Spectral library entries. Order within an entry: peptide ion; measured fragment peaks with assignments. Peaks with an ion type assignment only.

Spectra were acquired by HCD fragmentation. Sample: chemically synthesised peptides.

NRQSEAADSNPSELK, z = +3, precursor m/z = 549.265
115.087   3% = internal AA-28
129.103   10% = y1-18
143.082   5% = internal AA
147.113   8% = y1
187.071   8% = internal AD
202.083   4% = internal SN
203.067   5% = internal DS
258.108   7% = internal AAD
260.197   13% = y2
271.151   6% = b2
287.166   20% = y5^2
296.125   4% = internal PSE-18
299.141   8% = b5-18^2
308.146   11% = b5^2
314.135   8% = internal PSE
334.657   6% = b6-18^2
335.152   6% = b6-17^2
343.665   23% = b6^2
370.180   4% = b7-18^2
370.672   5% = b7-17^2
379.184   11% = b7^2
399.213   10% = b3
427.220   7% = internal PSEL
427.693   4% = b8-18^2
436.700   10% = b8^2
471.205   5% = b9-18^2
476.272   7% = y4
480.213   6% = b9^2
486.246   13% = b4
543.587   5% = precursor-17^3
555.318   5% = y5-18
573.325   100% = y5
587.290   4% = a5
615.286   65% = b5
658.329   5% = a6
668.314   4% = b6-18
686.323   77% = b6
729.364   3% = a7
757.360   31% = b7
774.401   35% = y7
871.423   7% = y8-18
872.391   27% = b8
889.426   50% = y8
941.412   8% = b9-18
959.421   9% = b9
960.460   22% = y9
1031.498   7% = y10
1073.461   9% = b10
Conf.: 0.99

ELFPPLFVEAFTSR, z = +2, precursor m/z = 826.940
120.081   7% = imm. F
211.144   1% = internal PL
215.139   7% = a2
217.133   2% = internal FP-28
225.124   2% = b2-18
245.128   2% = internal FP
308.197   2% = internal PPL
372.192   1% = b3-18
390.200   2% = b3
455.265   2% = internal LFPP
469.245   1% = b4-18
554.334   1% = internal PPLFV
581.302   2% = y5
583.810   5% = y10^2
632.339   100% = y11^2
705.875   5% = y12^2
710.345   4% = y6
809.420   6% = y7
956.481   7% = y8
1069.564   2% = y9
1166.617   17% = y10
1263.669   21% = y11
1410.739   2% = y12
Conf.: 0.99

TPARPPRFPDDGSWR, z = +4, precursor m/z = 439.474
120.081   3% = imm. F
171.113   3% = a2
175.119   3% = y1
361.200   6% = y2
414.212   22% = y14^4
414.462   16% = y14^4 13C
448.230   3% = y3
505.252   8% = y4
519.596   25% = y13^3
551.947   100% = y14^3
568.298   1% = b10^2
616.800   1% = y10^2
620.278   4% = y5
654.326   2% = b12^2
665.320   5% = y11^2
Conf.: 0.99

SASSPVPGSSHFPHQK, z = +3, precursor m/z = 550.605
129.102   2% = y1-18
131.081   27% = a2
147.076   2% = internal SS-28
147.113   1% = y1
157.060   3% = internal SS-18
159.076   20% = b2
169.134   8% = internal PV-28
175.071   2% = internal SS
185.092   1% = internal SP
197.128   7% = internal PV
228.098   6% = b3-18
246.108   5% = b3
254.113   4% = internal SSP-18
258.146   1% = y2-17
272.123   2% = internal SSP
275.171   2% = y2
284.160   2% = internal SPV
315.129   9% = b4-18
333.141   1% = b4
371.193   4% = internal SSPV
468.904   2% = y13^3
509.282   8% = y4
529.264   1% = b6
544.603   6% = precursor-18^3
552.271   5% = y10-18^2
561.277   100% = y10^2
610.813   5% = y11^2
613.269   2% = internal PGSSHF
650.328   1% = y12-18^2
656.347   3% = y5
659.338   36% = y12^2
693.846   1% = y13-18^2
694.348   1% = y13-17^2
702.854   13% = y13^2
737.365   4% = y14-18^2
746.370   27% = y14^2
781.890   2% = y15^2
1121.548   28% = y10
Conf.: 0.99